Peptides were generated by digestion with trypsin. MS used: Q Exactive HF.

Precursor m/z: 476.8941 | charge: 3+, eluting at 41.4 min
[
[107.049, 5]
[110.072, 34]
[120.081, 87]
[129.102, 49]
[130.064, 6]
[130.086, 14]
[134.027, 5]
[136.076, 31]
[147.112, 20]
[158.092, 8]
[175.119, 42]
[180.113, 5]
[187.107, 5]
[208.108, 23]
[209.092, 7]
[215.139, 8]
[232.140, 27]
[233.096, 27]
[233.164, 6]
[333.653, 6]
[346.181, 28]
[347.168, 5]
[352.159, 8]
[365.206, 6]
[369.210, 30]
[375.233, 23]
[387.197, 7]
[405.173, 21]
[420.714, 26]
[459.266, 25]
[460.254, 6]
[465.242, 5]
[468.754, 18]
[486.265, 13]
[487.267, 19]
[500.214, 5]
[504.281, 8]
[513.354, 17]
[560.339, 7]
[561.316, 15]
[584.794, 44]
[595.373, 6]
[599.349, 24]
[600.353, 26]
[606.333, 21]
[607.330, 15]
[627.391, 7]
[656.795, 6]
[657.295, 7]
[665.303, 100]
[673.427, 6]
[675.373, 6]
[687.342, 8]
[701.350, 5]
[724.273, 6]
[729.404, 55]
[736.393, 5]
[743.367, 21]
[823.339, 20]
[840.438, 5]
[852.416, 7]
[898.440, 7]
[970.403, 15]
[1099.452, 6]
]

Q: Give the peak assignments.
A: 175.119: y1 +R | 232.140: y2 +G | 346.181: y3 +N | 459.266: y4 +L | 606.333: y5 +F | 898.440: y7 +YE | 665.303: y10^2 +C(cam)N(deam)R | 823.339: b6 | 970.403: b7 +F | 158.092: y1-NH3 | 656.795: y10-NH3^2 | 120.081: Imm-F | 136.076: Imm-Y | 657.295: y10-NH3^2 isotope

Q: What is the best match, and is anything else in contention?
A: VC(cam)N(deam)RYEFLNGR [0.95]

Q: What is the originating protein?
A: Plasminogen (PLG, P00747), residues 728 to 738.

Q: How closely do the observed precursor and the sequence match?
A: The expected m/z is 476.8945, making the error -0.8 ppm.

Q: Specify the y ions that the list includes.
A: y1, y2, y3, y4, y5, y7 and y10.

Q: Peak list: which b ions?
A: b6 and b7.